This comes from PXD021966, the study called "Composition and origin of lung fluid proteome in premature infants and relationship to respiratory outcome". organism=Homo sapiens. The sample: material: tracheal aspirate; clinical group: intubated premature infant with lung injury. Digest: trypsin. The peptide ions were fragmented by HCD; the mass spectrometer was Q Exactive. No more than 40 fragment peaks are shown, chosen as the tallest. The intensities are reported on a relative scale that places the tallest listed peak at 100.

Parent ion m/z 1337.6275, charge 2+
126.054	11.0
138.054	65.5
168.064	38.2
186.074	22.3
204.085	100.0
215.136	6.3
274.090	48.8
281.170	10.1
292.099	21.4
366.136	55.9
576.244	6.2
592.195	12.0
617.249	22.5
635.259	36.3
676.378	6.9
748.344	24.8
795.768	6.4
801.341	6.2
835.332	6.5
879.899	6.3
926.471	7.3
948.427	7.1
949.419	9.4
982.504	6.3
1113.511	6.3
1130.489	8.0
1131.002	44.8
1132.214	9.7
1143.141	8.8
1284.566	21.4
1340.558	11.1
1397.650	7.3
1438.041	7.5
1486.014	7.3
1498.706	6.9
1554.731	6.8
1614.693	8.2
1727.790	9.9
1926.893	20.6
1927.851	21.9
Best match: TAFDEAIAELDTLNEDSYKDSTLI (0.90)
Formula: C116H180N26O46; Calculated monoisotopic mass: 2673.2545 Da; Precursor error: -5.3 ppm; Backbone bonds with an ion: 7 of 23; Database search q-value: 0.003; Protein match: 14-3-3 protein theta (YWHAQ, P27348)
Assignments: b(6)-H2O 617.249 | b(6) 635.259 | y(6) 676.378 | b(7) 748.344 | y(8) 926.471 | b(9) 948.427 | y(12) 1397.650 | y(13) 1498.706 | y(17) 1926.893